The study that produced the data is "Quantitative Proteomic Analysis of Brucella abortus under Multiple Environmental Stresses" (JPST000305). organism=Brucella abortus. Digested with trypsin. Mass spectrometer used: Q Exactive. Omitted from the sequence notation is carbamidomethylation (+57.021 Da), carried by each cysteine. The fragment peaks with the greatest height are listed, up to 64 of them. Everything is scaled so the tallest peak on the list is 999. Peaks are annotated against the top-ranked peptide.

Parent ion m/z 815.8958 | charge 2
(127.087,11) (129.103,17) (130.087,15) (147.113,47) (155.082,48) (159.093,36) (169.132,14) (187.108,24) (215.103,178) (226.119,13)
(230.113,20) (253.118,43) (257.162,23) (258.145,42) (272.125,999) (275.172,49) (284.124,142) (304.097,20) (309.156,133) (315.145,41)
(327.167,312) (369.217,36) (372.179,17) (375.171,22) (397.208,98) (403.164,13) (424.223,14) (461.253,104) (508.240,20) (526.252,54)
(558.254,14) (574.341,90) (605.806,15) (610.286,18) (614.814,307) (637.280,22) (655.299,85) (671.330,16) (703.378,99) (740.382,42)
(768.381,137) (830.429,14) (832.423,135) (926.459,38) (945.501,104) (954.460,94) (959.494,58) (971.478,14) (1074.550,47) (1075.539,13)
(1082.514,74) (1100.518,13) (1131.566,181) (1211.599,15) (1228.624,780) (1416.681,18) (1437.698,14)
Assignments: 272.125 is b3, 1228.624 is y10, 614.814 is y10^2, 1131.566 is y9, 215.103 is b2, 284.124 is int(PGE), 832.423 is y6, 461.253 is y3, 945.501 is y7, 703.378 is y5, 397.208 is int(PGEI), 574.341 is y4, 655.299 is int(PGEIEE), 526.252 is int(PGEIE), 275.172 is y2, 155.082 is int(PG), 147.113 is y1, 1074.550 is y8, 258.145 is y2-17, 315.145 is int(WQ), 159.093 is imm(W), 187.108 is a2, 257.162 is y2-18, 375.171 is a4, 304.097 is int(DGM), 1416.681 is y12, 372.179 is int(EIE), 129.103 is y1-18, 671.330 is y11-18^2, 605.806 is y10-18^2, 130.087 is y1-17, 1211.599 is y10-17, 558.254 is int(EELW), 403.164 is b4, 127.087 is int(PG-28)
Proposed peptides:
1. VDGMPGEIEELWQK | 0.99
Modifications: none
Molecular formula: C72H111N17O24S
Theoretical neutral mass: 1629.7709 Da
Precursor error: +3.8 ppm
Bond coverage: 12 of 13
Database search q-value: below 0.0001
Protein match: Glutamyl-tRNA(Gln) amidotransferase subunit A (gatA, Q577Z3)
Protein's organism: Brucella abortus
Neutral mass: 1629.777 Da
Residues the ladder does not order: V1-D2